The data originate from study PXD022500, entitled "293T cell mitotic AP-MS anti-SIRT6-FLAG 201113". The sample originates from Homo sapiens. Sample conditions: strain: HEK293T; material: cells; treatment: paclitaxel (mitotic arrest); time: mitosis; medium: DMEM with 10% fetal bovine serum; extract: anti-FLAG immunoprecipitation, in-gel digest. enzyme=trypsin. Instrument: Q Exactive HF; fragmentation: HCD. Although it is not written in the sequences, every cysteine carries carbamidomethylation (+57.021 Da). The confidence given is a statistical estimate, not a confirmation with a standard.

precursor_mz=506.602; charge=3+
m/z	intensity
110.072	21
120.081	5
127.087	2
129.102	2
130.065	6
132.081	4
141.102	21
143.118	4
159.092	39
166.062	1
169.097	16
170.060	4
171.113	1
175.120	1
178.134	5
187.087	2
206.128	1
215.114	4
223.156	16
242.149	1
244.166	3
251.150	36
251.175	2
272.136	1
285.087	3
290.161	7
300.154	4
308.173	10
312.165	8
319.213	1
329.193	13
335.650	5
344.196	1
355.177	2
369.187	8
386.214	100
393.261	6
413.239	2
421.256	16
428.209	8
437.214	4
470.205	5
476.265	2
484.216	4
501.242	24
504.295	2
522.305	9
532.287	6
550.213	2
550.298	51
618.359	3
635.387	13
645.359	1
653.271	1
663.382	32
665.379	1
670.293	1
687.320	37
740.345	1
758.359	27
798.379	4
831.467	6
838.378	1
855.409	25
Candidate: not identified
Observed mass: 1516.784 Da